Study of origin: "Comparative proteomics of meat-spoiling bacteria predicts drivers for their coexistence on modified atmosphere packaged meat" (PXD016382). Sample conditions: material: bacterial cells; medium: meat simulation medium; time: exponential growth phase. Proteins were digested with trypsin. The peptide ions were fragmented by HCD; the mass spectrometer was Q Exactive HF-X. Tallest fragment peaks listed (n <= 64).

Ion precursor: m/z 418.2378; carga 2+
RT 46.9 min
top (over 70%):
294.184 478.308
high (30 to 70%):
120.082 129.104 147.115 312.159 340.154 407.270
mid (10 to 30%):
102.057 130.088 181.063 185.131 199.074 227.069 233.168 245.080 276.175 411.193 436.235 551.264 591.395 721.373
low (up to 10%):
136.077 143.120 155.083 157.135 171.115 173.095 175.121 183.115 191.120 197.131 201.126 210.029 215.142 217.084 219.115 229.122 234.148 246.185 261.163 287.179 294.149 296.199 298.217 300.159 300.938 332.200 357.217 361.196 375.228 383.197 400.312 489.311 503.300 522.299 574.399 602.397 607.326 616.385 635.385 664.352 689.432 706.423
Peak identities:
147.115  y1+
294.184  y2+
407.270  y3+
478.308  y4+
591.395  y5+
296.199  y5++
706.423  y6+
245.080  b2+
129.104  y1-H2O+
130.088  y1-NH3+
276.175  y2-H2O+
227.069  b2-H2O+
340.154  b3-H2O+
411.193  b4-H2O+
102.057  a1+
217.084  a2+
157.135  int. IA-CO
185.131  int. IA
201.126  int. DI-CO
229.122  int. DI
233.168  int. LF-CO
261.163  int. LF
298.217  int. IAL
300.159  int. DIA
332.200  int. ALF
120.082  immonium F
Best hit: EDIALFK 0.99
Calculated mass: 834.4487 Da; Cleavages seen: 6 of 6; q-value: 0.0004; From protein: 6-phospho-beta-glucosidase (KII88_03065, A0AB35FY45); Species: Leuconostoc gelidum; Neutral mass: 834.461 Da; Order taken from the database: none